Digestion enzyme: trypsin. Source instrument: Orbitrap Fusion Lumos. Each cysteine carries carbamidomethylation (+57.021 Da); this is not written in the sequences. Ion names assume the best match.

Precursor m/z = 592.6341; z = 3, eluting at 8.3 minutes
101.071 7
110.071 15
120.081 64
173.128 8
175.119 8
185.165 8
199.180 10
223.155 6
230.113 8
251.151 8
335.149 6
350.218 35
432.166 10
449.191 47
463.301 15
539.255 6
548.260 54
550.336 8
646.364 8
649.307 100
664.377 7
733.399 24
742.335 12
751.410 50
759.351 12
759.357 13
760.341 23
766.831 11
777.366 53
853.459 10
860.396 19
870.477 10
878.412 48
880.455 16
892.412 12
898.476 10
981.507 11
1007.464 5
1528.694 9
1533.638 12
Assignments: y1 +R 175.119, y2 +C 335.149, y3 +N 449.191, y4 +V 548.260, y5 +T 649.307, y6 +Q 777.366, y7 +T 878.412, b3 +IVH 350.218, b4 +L 463.301, b5 +S 550.336, b6 +N 664.377, b7 +S 751.410, b8 +F 898.476, y3-NH3 432.166, y6-H2O 759.357, y6-NH3 760.341, y7-H2O 860.396, y8-H2O 1007.464, b6-H2O 646.364, b7-H2O 733.399, b9-H2O 981.507, a2 185.165, a8 870.477, internal HL-CO 223.155, internal TQ 230.113, internal HL 251.151, Q immonium 101.071, H immonium 110.071, F immonium 120.081
Proposed sequence: IVHLSNSFTQTVNCR, 0.99
Modifications: only the fixed ones | Backbone bonds with an ion: 12 of 14 | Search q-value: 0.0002